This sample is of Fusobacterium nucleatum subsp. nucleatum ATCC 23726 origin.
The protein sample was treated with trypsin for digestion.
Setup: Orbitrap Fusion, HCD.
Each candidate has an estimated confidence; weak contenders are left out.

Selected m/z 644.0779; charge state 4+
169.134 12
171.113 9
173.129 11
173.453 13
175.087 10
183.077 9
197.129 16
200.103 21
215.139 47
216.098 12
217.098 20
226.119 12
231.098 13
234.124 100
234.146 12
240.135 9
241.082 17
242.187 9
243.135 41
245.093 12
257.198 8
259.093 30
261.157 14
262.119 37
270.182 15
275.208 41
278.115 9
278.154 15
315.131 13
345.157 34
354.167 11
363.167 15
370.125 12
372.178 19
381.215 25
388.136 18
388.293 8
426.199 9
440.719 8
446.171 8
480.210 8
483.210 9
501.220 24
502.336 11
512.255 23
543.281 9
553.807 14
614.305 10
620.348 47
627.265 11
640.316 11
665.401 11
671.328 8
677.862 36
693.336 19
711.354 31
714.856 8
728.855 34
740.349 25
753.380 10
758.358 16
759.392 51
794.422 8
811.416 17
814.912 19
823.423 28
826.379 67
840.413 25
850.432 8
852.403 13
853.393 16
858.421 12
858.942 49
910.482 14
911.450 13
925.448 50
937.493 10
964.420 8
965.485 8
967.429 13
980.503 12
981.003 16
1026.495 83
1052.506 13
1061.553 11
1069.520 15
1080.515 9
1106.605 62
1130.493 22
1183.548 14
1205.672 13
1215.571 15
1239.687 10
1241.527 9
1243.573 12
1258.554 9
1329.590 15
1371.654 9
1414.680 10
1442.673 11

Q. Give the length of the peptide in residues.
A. 22 residues in total.

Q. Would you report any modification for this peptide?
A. Yes. Reportable: deamidation on N12.

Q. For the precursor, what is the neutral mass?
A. 2572.282 Da. Working: subtract the proton mass 1.00728 from the m/z, then multiply by 4.

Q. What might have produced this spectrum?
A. IEEELGSVAQYN[+0.9840]GRDVFYNIKK
Match probability: 0.99

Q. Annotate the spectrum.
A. {"y2 +KK": 275.208, "y3 +I": 388.293, "y4 +N": 502.336, "y5 +Y": 665.401, "y10": 1239.687, "y10^2": 620.348, "y11^2 +N[+0.9840]": 677.862, "y12^2 +Y": 759.392, "y13^2 +Q": 823.423, "y14^2 +A": 858.942, "y17^2 +GSV": 980.503, "b2 +IE": 243.135, "b3 +E": 372.178, "b4 +E": 501.220, "b5 +L": 614.305, "b6 +G": 671.328, "b7 +S": 758.358, "y2-H2O": 257.198, "y13-NH3^2": 814.912, "y14-NH3^2": 850.432, "b3-H2O": 354.167, "b4-H2O": 483.210, "b7-H2O": 740.349, "a2": 215.139, "int. AQY": 363.167, "int. EEE-H2O": 370.125, "int. EEE": 388.136, "y17^2 iso1": 981.003}

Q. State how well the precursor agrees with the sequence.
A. We calculate m/z 644.0775, so the error is +0.6 ppm.